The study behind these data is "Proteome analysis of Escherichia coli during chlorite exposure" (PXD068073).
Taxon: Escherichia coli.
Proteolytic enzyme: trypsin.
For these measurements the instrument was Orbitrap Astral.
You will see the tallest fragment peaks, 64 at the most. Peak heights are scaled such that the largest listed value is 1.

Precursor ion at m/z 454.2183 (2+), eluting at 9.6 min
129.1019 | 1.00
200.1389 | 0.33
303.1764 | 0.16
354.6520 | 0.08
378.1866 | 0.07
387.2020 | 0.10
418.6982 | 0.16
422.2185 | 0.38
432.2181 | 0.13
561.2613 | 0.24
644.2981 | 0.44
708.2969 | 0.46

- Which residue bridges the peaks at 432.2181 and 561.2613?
  They sit 129.0432 apart, and that matches glutamate (E) (residue mass 129.0426).

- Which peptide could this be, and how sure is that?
  AKM[Oxidation]EEQR
ID confidence: 0.99

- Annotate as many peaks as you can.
  - 303.18: y2
- 432.22: y3
- 561.26: y4
- 708.30: y5
- 354.65: y5²⁺
- 418.70: y6²⁺
- 200.14: b2
- 644.30: y5-CH4SO
- 422.22: precursor-CH4SO²⁺

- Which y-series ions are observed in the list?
  y2, y3, y4, y5 and y6.

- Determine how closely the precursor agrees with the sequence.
  m/z calculated: 454.2187. Resulting error: -1.0 ppm.

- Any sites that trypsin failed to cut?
  Uncut after K2; total 1.